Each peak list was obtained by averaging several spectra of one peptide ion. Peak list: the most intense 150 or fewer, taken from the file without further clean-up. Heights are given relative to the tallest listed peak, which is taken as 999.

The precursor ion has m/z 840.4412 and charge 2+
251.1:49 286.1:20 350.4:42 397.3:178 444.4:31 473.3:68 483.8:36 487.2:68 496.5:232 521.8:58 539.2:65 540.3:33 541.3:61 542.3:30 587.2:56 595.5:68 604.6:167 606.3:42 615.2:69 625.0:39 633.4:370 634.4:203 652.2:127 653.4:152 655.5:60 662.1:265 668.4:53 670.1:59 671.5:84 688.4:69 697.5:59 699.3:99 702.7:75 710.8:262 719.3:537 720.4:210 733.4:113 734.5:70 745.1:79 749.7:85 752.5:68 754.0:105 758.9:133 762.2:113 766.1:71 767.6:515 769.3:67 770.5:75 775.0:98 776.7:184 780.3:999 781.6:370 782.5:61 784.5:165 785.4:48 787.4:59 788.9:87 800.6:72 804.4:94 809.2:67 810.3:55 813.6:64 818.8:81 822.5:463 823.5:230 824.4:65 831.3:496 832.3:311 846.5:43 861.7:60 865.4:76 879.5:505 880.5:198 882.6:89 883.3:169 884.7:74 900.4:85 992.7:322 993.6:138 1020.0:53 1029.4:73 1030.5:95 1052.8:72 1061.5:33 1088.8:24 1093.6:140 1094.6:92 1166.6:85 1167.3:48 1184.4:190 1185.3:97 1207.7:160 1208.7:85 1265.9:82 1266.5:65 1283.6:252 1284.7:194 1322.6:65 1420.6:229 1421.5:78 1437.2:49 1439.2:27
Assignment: IEDDNTLVFHVHLK
Posterior probability: 0.99
Monoisotopic mass: 1678.8679 Da
Residues the ladder does not order: I1-E2
Ions assigned: [(397.3, "y(3)"), (473.3, "b(4)"), (496.5, "y(4)"), (587.2, "b(5)"), (604.6, "y(10)++"), (633.4, "y(5)"), (634.4, "y(5) M+1"), (662.1, "y(11)++"), (670.1, "b(6)-H2O"), (688.4, "b(6)"), (719.3, "y(12)++"), (767.6, "b(13)++"), (780.3, "y(6)"), (831.3, "parent-H2O++"), (879.5, "y(7)"), (880.5, "y(7) M+1"), (883.3, "b(8)-NH3"), (900.4, "b(8)"), (992.7, "y(8)"), (993.6, "y(8) M+1"), (1029.4, "b(9)-H2O"), (1030.5, "b(9)-NH3"), (1093.6, "y(9)"), (1094.6, "y(9) M+1"), (1166.6, "b(10)-H2O"), (1184.4, "b(10)"), (1185.3, "b(10) M+1"), (1207.7, "y(10)"), (1208.7, "y(10) M+1"), (1266.5, "b(11)-NH3"), (1283.6, "b(11)"), (1284.7, "b(11) M+1"), (1322.6, "y(11)"), (1420.6, "b(12)"), (1421.5, "b(12) M+1")]

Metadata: Sampled organism(s): Schizosaccharomyces pombe. Precursor fragmentation: CID. Fragments were measured at unit resolution, so match them within 0.5 m/z.